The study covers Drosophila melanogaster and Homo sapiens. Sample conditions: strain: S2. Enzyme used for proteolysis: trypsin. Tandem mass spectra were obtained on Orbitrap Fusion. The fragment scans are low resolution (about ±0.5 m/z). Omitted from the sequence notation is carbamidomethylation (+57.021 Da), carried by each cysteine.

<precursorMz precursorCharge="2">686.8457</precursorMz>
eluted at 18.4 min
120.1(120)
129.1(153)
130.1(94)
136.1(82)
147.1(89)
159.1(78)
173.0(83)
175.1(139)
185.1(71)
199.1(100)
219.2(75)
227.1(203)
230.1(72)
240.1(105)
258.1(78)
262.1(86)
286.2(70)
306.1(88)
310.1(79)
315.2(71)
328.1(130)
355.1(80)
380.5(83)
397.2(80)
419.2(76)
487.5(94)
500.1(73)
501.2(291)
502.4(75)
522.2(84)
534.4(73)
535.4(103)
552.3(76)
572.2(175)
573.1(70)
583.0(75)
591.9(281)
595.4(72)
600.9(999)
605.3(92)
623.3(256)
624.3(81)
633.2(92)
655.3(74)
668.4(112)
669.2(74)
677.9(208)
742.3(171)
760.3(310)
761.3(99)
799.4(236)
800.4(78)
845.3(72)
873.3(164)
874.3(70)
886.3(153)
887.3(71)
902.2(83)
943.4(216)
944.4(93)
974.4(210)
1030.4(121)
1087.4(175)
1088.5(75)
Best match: GDPETLHTFISR (very high)
Mods: none
Formula: C60H93N17O20
Precursor error: -1.0 ppm
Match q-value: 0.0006
From protein: Retrovirus-related Gag polyprotein from transposon 297 (gag, P20828)
Species: Drosophila melanogaster
Residues whose order the peaks leave open: G1-D2, F9-I10
Peak annotations:
ion	m/z
imm(F)	120.1
b2	173.0
y1	175.1
y2	262.1
b5	500.1
y4	522.2
y9++	552.3
b6-H2O	595.4
y10++	600.9
y5-H2O	605.3
y5	623.3
y5 13C	624.3
parent-H2O++	677.9
y6	760.3
y6 13C	761.3
y7	873.3
y7 13C	874.3
y8	974.4